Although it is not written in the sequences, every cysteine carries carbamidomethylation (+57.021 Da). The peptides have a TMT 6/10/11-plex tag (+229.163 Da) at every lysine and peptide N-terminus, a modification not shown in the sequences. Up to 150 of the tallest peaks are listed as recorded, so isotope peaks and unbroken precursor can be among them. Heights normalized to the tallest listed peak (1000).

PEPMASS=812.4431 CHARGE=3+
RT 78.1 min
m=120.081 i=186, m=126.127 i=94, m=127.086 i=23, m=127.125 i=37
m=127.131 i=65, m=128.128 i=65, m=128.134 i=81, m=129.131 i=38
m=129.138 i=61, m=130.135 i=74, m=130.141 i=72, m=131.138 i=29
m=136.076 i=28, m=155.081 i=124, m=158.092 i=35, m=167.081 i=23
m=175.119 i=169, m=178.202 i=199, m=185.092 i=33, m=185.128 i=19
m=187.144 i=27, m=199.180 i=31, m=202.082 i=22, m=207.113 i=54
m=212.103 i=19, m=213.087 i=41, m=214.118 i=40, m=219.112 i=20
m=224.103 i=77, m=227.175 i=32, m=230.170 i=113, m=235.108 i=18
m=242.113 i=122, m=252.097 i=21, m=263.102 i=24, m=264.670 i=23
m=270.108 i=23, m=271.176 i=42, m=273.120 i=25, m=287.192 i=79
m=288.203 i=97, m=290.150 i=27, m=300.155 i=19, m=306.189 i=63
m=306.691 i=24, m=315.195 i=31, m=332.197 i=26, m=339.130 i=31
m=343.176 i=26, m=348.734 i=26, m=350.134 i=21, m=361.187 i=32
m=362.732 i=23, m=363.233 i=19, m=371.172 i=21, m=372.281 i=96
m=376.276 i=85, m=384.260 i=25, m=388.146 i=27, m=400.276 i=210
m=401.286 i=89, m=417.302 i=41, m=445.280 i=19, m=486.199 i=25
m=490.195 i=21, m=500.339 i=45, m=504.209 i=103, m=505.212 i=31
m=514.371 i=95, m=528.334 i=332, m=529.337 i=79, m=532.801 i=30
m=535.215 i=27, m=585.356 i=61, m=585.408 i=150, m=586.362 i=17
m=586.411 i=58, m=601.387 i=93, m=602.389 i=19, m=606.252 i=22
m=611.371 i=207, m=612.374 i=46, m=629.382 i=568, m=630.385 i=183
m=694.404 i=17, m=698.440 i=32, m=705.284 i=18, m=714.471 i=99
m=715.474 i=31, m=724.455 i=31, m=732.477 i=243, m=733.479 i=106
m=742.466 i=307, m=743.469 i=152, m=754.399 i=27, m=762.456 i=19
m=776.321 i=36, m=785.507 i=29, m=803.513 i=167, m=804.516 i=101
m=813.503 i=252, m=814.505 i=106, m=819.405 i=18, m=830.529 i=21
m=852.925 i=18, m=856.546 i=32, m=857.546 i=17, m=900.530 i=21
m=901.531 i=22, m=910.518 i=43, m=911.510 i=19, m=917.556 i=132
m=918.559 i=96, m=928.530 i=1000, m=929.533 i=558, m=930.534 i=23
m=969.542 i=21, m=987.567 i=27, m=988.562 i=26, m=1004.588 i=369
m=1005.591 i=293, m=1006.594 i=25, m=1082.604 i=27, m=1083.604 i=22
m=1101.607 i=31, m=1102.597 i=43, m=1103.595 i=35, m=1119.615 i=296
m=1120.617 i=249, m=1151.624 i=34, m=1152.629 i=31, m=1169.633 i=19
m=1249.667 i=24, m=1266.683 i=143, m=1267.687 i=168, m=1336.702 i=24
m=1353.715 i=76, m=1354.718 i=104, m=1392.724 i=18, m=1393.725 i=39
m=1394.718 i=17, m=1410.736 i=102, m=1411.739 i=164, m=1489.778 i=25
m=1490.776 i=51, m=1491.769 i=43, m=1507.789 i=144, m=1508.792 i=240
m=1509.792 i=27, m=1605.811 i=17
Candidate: GIQTLADPGSFDSNAFALLLR (secure, 99%)
Calculated mass: 2434.3059 Da
Precursor error: +0.6 ppm
Intensity explained: 86%
Taxon: Mus musculus
Fragment matches: 175.119 = y1, 288.203 = y2, 401.286 = y3, 514.371 = y4, 585.408 = y5, 732.477 = y6, 803.513 = y7, 917.556 = y8, 1004.588 = y9, 1119.615 = y10, 1266.683 = y11, 1353.715 = y12, 1410.736 = y13, 1507.789 = y14, 754.399 = y14^2, 287.192 = b1, 400.276 = b2, 528.334 = b3, 629.382 = b4, 742.466 = b5, 928.530 = b7, 1082.604 = b9, 1169.633 = b10, 158.092 = y1-NH3, 271.176 = y2-NH3, 384.260 = y3-NH3, 900.530 = y8-NH3, 987.567 = y9-NH3, 1101.607 = y10-H2O, 1102.597 = y10-NH3, 1249.667 = y11-NH3, 1392.724 = y13-H2O, 1489.778 = y14-H2O, 1490.776 = y14-NH3, 611.371 = b4-H2O, 724.455 = b5-H2O, 910.518 = b7-H2O, 911.510 = b7-NH3, 1151.624 = b10-H2O, 372.281 = a2, 500.339 = a3, 601.387 = a4, 714.471 = a5, 127.086 = internal PG-CO, 155.081 = internal PG, 185.092 = internal DP-CO, 185.128 = internal LA, 199.180 = internal LL-CO, 202.082 = internal SN, 207.113 = internal SF-CO, 213.087 = internal DP, 219.112 = internal AF, 224.103 = internal PGS-H2O, 227.175 = internal LL, 235.108 = internal SF, 242.113 = internal PGS, 263.102 = internal FD, 270.108 = internal DPG, 273.120 = internal SNA, 290.150 = internal AFA, 300.155 = internal LAD, 332.197 = internal FAL, 350.134 = internal SFD, 388.146 = internal DSNA, 445.280 = internal FALL, 504.209 = internal PGSFD, 120.081 = Imm-F, 230.170 = tag ion, 126.127 = tag reporter, 127.125 = tag reporter, 127.131 = tag reporter, 128.128 = tag reporter, 128.134 = tag reporter, 129.131 = tag reporter, 129.138 = tag reporter, 130.135 = tag reporter, 130.141 = tag reporter, 131.138 = tag reporter, 505.212 = internal PGSFD 13C, 529.337 = b3 13C, 586.411 = y5 13C, 602.389 = a4 13C, 612.374 = b4-H2O 13C, 630.385 = b4 13C, 715.474 = a5 13C, 733.479 = y6 13C, 743.469 = b5 13C, 804.516 = y7 13C, 901.531 = y8-NH3 13C, 918.559 = y8 13C, 929.533 = b7 13C, 930.534 = b7 13C2, 988.562 = y9-NH3 13C, 1005.591 = y9 13C, 1006.594 = y9 13C2, 1083.604 = b9 13C, 1103.595 = y10-NH3 13C, 1120.617 = y10 13C, 1152.629 = b10-H2O 13C, 1267.687 = y11 13C, 1354.718 = y12 13C, 1411.739 = y13 13C, 1491.769 = y14-NH3 13C, 1508.792 = y14 13C, 1509.792 = y14 13C2

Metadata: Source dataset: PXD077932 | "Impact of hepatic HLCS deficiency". Sample source (organism): Mus musculus. Recorded for this sample: run type: fraction series; material: liver; genotype: Hlcs floxed; time: 24 h fasted; tmt mix: eGFP-injected control and iCre-injected Hlcs liver knockout; fraction: 11. Proteins were proteolysed with trypsin. Acquired on Orbitrap Fusion Lumos with HCD.